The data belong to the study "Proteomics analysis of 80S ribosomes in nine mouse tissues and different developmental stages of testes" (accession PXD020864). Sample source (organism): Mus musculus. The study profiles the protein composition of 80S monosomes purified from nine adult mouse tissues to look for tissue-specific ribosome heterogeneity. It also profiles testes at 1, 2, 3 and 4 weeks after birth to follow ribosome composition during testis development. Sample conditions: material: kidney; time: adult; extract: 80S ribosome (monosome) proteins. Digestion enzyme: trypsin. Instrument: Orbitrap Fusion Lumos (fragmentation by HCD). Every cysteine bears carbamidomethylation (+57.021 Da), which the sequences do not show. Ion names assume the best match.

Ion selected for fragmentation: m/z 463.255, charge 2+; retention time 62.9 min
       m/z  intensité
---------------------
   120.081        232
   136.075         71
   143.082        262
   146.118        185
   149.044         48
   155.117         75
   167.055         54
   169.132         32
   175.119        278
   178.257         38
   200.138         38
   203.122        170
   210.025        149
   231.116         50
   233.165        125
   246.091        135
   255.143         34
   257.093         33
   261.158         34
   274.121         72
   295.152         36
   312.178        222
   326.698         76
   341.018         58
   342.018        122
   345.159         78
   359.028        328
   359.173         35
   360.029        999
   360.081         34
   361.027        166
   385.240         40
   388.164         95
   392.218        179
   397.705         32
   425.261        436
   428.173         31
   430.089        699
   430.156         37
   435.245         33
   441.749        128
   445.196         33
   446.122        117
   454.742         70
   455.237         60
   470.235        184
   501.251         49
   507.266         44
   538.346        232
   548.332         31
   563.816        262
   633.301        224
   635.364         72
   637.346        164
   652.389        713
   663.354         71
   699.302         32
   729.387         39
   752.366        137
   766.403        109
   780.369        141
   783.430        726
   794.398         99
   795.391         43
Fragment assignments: 175.119: y1, 312.178: y2, 425.261: y3, 538.346: y4, 388.164: b3, 501.251: b4, 295.152: y2-NH3, 454.742: parent-NH3 2+
First choice: VCQLIHR
ID confidence: high
Lower-ranked matches: -
Modified residues: only the fixed ones
Calculated monoisotopic mass: 924.4964 Da
Bonds covered: 4 of 6
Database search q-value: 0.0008
From protein: HEAT repeat-containing protein 6 (Heatr6, Q6P1G0)
Observed mass: 924.495 Da